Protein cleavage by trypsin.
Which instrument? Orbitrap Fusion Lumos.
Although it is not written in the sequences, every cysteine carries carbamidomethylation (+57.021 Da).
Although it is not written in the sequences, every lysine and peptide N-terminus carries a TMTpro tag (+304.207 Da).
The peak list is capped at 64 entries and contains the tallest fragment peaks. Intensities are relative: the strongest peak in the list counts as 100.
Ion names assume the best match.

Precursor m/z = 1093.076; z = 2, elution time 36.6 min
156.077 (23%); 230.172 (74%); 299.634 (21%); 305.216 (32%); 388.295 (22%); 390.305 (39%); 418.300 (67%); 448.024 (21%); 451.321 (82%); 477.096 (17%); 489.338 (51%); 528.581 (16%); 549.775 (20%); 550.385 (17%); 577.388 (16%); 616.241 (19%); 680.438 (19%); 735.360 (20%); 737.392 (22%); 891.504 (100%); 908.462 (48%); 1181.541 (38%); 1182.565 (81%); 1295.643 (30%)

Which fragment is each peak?
305.216 = tag ion | 390.305 = a(1) | 418.300 = b(1) | 451.321 = y(1) | 489.338 = b(2) | 550.385 = y(2) | 891.504 = y(5) | 908.462 = b(6) | 1181.541 = b(9)

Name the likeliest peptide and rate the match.
1) LASGCDGSEIPDEVK [0.99]

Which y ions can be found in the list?
y1, y2 and y5.

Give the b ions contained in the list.
b1, b2, b6 and b9.

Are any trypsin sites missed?
No site was missed.

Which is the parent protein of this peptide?
STE20/SPS1-related proline-alanine-rich protein kinase (Stk39, Q9Z1W9), residues 532 to 546.